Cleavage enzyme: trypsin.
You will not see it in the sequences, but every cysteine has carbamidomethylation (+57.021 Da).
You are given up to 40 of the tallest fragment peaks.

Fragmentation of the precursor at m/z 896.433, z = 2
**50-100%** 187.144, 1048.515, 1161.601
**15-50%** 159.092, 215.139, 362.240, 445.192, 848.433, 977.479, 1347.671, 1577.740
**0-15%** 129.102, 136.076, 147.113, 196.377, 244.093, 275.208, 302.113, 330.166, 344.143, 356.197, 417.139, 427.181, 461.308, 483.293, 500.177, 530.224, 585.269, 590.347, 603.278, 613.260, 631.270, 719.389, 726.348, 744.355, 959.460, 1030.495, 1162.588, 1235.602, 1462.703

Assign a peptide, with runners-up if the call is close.
TLDDWLAEEEEVSKK
Match probability: 99%

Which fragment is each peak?
y1-H2O+ at 129.10; y1+ at 147.11; imm W at 159.09; a2+ at 187.14; b2+ at 215.14; y2+ at 275.21; internal-DW at 302.11; b3+ at 330.17; internal-LDD at 344.14; y3+ at 362.24; internal-DDW at 417.14; b4-H2O+ at 427.18; b4+ at 445.19; y4+ at 461.31; internal-LDDW at 530.22; y5+ at 590.35; a5+ at 603.28; b5-H2O+ at 613.26; b5+ at 631.27; y6+ at 719.39; b6-H2O+ at 726.35; b6+ at 744.36; y7+ at 848.43; y8-H2O+ at 959.46; y8+ at 977.48; y9-H2O+ at 1030.50; y9+ at 1048.52; y10+ at 1161.60; y11+ at 1347.67; y12+ at 1462.70; y13+ at 1577.74

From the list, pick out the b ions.
b2, b3, b4, b5 and b6.

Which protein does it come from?
Clathrin/coatomer adaptor adaptin-like N-terminal domain-containing protein (SMACR_04690, A0A8S8ZTF2), residues 808 to 822.